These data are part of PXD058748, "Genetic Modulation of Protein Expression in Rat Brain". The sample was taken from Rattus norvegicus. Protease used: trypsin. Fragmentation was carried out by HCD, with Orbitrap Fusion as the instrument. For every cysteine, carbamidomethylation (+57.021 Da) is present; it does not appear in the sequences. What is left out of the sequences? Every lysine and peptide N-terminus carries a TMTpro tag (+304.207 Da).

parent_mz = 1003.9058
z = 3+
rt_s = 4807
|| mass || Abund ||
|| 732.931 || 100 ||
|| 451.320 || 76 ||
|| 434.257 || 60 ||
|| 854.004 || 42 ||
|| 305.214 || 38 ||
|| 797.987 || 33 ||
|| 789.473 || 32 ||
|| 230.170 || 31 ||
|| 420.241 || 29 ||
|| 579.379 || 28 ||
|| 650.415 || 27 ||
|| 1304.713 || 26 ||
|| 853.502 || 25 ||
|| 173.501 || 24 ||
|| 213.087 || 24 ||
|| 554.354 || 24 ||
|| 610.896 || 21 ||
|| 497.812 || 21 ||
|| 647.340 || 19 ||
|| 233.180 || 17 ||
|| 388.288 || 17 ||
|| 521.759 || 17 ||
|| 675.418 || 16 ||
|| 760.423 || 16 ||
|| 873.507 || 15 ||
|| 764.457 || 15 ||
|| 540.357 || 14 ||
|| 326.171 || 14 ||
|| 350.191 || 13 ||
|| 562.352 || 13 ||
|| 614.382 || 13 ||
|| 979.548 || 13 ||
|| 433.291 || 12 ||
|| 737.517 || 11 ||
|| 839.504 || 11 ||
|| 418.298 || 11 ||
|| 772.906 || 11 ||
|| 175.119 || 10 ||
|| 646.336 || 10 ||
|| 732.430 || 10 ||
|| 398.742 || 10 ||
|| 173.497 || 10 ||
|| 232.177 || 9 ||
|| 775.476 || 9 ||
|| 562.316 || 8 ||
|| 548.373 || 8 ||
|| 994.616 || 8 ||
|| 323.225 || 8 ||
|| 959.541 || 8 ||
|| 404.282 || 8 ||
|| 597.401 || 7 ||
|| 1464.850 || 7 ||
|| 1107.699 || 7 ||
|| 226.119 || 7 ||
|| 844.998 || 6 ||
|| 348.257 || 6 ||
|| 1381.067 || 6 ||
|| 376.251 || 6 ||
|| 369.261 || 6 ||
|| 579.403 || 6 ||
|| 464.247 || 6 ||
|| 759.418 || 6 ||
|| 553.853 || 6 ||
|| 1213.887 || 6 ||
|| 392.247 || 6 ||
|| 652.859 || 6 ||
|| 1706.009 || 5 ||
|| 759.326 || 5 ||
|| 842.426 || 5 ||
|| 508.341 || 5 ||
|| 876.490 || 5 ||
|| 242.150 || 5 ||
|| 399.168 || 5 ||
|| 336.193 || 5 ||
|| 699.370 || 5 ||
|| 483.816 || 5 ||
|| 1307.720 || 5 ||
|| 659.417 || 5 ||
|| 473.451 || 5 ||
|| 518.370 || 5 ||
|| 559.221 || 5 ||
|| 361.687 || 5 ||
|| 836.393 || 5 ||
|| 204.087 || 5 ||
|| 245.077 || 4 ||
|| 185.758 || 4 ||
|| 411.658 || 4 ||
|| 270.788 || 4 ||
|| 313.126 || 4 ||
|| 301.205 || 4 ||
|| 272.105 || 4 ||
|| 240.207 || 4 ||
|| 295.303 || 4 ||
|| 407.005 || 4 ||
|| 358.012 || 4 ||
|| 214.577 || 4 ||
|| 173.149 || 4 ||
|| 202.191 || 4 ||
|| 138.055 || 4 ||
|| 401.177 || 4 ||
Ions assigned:
  451.320 y1
  579.379 y2
  650.415 y3
  764.457 y4
  979.548 y6
  1304.713 y9
  652.859 y9^2
  737.517 b1
  369.261 b1^2
  433.291 b2^2
  994.616 b3
  497.812 b3^2
  1107.699 b4
  554.354 b4^2
  610.896 b5^2
  675.418 b6^2
  1464.850 b7
  732.931 b7^2
  789.473 b8^2
  1706.009 b9
  853.502 b9^2
  959.541 b11^2
  562.352 y2-NH3
  326.171 int. PDI
  401.177 int. SQNA
  305.214 cleaved tag
  854.004 b9^2 13C
Peptide candidates: {"KQELIEDLQPDISQNAQK": 0.99}
Modifications: only the fixed ones
Molecular formula: C113[13C]21H224N28[15N]6O42
Monoisotopic mass: 3008.6964 Da
Precursor mass error: -0.3 ppm
Explained intensity: 46%
Backbone bonds with an ion: 15 of 17
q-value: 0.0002